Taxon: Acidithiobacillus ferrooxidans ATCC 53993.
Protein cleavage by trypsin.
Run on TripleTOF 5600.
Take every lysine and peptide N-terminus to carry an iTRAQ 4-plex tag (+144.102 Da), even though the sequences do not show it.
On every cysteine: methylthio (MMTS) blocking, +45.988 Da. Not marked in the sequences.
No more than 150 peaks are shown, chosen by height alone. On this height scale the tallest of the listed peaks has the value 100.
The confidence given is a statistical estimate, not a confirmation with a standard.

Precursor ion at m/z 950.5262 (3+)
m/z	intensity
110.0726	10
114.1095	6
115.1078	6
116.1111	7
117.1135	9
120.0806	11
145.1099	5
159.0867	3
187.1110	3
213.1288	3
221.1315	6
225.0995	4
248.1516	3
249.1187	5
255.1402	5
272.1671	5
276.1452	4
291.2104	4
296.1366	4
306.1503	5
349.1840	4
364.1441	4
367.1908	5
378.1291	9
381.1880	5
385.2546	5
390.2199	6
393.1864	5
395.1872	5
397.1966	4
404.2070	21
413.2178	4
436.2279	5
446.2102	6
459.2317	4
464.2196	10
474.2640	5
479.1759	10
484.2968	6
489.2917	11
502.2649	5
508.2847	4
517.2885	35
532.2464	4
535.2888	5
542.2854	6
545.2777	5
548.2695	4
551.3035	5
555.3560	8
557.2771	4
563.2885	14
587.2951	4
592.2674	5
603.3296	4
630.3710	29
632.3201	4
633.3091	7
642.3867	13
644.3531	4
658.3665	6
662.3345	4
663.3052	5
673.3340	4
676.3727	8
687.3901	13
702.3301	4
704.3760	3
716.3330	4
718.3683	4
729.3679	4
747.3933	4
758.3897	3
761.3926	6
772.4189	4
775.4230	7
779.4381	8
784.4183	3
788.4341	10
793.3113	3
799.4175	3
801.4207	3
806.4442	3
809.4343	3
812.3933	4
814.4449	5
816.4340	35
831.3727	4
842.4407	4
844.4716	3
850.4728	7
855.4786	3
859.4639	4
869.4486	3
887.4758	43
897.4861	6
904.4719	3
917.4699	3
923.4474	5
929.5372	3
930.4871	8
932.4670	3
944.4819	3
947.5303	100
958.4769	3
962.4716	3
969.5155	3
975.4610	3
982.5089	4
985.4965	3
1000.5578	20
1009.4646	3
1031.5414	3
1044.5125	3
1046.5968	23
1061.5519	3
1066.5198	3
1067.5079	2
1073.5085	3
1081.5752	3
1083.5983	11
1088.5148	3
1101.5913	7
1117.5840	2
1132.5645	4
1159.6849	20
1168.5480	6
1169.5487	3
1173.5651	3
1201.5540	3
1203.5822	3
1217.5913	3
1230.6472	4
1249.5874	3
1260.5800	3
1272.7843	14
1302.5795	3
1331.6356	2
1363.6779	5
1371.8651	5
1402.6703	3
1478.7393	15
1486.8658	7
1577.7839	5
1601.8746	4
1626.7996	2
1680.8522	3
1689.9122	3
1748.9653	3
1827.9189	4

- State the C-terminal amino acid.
  Arginine (R).

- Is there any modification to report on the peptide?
  Nope.

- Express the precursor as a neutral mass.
  First m/z − 1.00728, then × 3: 2848.557 Da.

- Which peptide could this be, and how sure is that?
  MQLIGEALTFDDVLLVPAHSAVLPR - secure

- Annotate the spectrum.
  947.53 → y9
887.48 → b7
517.29 → b3
816.43 → b6
630.37 → b4
1046.60 → y10
404.21 → b2
1000.56 → b8
1159.68 → y11
1478.74 → b12
563.29 → PAHSAV internal
1272.78 → y12
642.39 → y6
687.39 → b5
489.29 → a3
1083.60 → b9-H2O
120.08 → immonium F
110.07 → immonium H
464.22 → PAHSA internal
479.18 → TFDD internal
788.43 → a6
117.11 → reporter ion
378.13 → FDD internal
779.44 → y7
555.36 → y5
116.11 → reporter ion
1101.59 → b9
850.47 → y8
1486.87 → y14
114.11 → reporter ion
115.11 → reporter ion
390.22 → y7 2+
1363.68 → b11
249.12 → TF internal
393.19 → PAHS internal
474.26 → y9 2+
1371.87 → y13
255.14 → y2-NH3
272.17 → y2
1577.78 → b13
385.25 → y3
364.14 → TFD internal
276.15 → b1
1601.87 → y15
1230.65 → b10-H2O
869.45 → b7-H2O
799.42 → b6-NH3
929.54 → y9-H2O
248.15 → a1
1748.97 → y16

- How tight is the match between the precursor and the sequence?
  The theoretical m/z is 950.5287, which gives an error of -2.6 ppm.

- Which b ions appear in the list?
  b1, b2, b3, b4, b5, b6, b7, b8, b9, b11, b12 and b13.